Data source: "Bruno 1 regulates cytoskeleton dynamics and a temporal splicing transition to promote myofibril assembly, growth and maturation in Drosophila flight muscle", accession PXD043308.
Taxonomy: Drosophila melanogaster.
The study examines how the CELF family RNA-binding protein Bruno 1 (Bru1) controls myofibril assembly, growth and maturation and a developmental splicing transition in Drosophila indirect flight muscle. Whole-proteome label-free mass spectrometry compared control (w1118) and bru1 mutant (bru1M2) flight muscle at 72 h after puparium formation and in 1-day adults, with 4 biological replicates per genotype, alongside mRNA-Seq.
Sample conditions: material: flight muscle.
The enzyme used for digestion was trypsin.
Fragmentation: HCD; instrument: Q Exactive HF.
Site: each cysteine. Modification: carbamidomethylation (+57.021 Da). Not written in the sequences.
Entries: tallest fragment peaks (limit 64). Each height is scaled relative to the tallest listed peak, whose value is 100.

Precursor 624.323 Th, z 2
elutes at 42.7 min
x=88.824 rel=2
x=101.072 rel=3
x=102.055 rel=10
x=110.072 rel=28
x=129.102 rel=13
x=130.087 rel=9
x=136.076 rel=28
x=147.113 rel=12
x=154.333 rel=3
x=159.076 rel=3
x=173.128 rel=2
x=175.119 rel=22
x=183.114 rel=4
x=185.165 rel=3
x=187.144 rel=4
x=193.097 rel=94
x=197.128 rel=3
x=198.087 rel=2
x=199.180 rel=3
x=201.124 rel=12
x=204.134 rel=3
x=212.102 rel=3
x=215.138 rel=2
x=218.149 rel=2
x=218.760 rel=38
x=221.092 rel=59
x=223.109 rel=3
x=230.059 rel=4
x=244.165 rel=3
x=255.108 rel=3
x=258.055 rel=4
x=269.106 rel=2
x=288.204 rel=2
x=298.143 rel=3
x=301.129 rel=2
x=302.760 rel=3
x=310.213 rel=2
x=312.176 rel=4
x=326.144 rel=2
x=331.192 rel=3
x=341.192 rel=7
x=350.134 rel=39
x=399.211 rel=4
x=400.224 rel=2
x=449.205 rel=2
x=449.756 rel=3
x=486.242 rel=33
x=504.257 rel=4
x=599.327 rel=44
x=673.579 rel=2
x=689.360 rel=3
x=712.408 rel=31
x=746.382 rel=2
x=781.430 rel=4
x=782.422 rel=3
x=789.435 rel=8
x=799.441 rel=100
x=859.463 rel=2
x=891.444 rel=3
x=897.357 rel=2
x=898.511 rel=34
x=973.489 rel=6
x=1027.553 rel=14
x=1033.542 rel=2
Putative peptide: GYEVSIISSHR
Chance of being right: 0.99
Alternatives: none
PTMs: none
Explained intensity: 75%
Backbone bonds with an ion: 9 of 10
Precursor neutral mass: 1246.631 Da
Order not fixed by the main ion series: G1-Y2
Assigned peaks:
x=88.824 rel=2 ann=n/a
x=101.072 rel=3 ann=n/a
x=102.055 rel=10 ann=immonium E
x=110.072 rel=28 ann=immonium H
x=129.102 rel=13 ann=n/a
x=130.087 rel=9 ann=n/a
x=136.076 rel=28 ann=immonium Y
x=147.113 rel=12 ann=n/a
x=154.333 rel=3 ann=n/a
x=159.076 rel=3 ann=n/a
x=173.128 rel=2 ann=internal-SI-CO
x=175.119 rel=22 ann=y1
x=183.114 rel=4 ann=internal-SI-H2O
x=185.165 rel=3 ann=n/a
x=187.144 rel=4 ann=n/a
x=193.097 rel=94 ann=a2
x=197.128 rel=3 ann=n/a
x=198.087 rel=2 ann=n/a
x=199.180 rel=3 ann=n/a
x=201.124 rel=12 ann=internal-SI
x=204.134 rel=3 ann=n/a
x=212.102 rel=3 ann=n/a
x=215.138 rel=2 ann=n/a
x=218.149 rel=2 ann=n/a
x=218.760 rel=38 ann=n/a
x=221.092 rel=59 ann=b2
x=223.109 rel=3 ann=n/a
x=230.059 rel=4 ann=n/a
x=244.165 rel=3 ann=n/a
x=255.108 rel=3 ann=n/a
x=258.055 rel=4 ann=n/a
x=269.106 rel=2 ann=n/a
x=288.204 rel=2 ann=n/a
x=298.143 rel=3 ann=n/a
x=301.129 rel=2 ann=n/a
x=302.760 rel=3 ann=n/a
x=310.213 rel=2 ann=n/a
x=312.176 rel=4 ann=y2
x=326.144 rel=2 ann=n/a
x=331.192 rel=3 ann=n/a
x=341.192 rel=7 ann=n/a
x=350.134 rel=39 ann=b3
x=399.211 rel=4 ann=y3
x=400.224 rel=2 ann=y7 2+
x=449.205 rel=2 ann=b4
x=449.756 rel=3 ann=y8 2+
x=486.242 rel=33 ann=y4
x=504.257 rel=4 ann=n/a
x=599.327 rel=44 ann=y5
x=673.579 rel=2 ann=n/a
x=689.360 rel=3 ann=n/a
x=712.408 rel=31 ann=y6
x=746.382 rel=2 ann=n/a
x=781.430 rel=4 ann=y7-H2O
x=782.422 rel=3 ann=y7-NH3
x=789.435 rel=8 ann=n/a
x=799.441 rel=100 ann=y7
x=859.463 rel=2 ann=n/a
x=891.444 rel=3 ann=n/a
x=897.357 rel=2 ann=n/a
x=898.511 rel=34 ann=y8
x=973.489 rel=6 ann=n/a
x=1027.553 rel=14 ann=y9
x=1033.542 rel=2 ann=n/a